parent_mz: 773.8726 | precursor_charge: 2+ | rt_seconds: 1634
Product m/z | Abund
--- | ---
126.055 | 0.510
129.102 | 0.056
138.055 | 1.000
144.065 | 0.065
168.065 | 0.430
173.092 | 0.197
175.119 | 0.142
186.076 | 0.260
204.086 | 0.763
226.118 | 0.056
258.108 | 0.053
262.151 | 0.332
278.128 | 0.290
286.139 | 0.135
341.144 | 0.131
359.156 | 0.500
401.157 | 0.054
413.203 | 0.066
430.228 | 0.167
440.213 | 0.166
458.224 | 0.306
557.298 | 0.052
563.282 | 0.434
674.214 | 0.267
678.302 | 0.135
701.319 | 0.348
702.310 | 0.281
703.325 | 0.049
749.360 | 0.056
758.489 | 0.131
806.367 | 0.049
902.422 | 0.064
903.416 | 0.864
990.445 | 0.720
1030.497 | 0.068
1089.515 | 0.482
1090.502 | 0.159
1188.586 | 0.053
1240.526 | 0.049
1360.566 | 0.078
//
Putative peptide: TAADVVSPGAN(+0.98)SVDSR 0.99
PTMs: deamidation on N11
Monoisotopic mass: 1545.7271 Da
Error: +2.3 ppm
Share of listed intensity explained: 50%
From protein: OTU domain-containing protein 4 (OTUD4, Q01804)
Residues: 1000-1015
Precursor neutral mass: 1545.731 Da
Ions assigned: 173.092 = b2+, 175.119 = y1+, 226.118 = b3-H2O+, 258.108 = int(AAD), 262.151 = y2+, 286.139 = int(ADV), 341.144 = b4-H2O+, 359.156 = b4+, 430.228 = a5+, 440.213 = b5-H2O+, 458.224 = b5+, 557.298 = b6+, 563.282 = y5+, 678.302 = y6+, 806.367 = y8+, 903.416 = y9+, 990.445 = y10+, 1089.515 = y11+, 1188.586 = y12+

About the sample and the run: The sample was obtained from Homo sapiens. Sample details: tag: FLAG. Proteolytic enzyme: trypsin. Fragmentation method: HCD.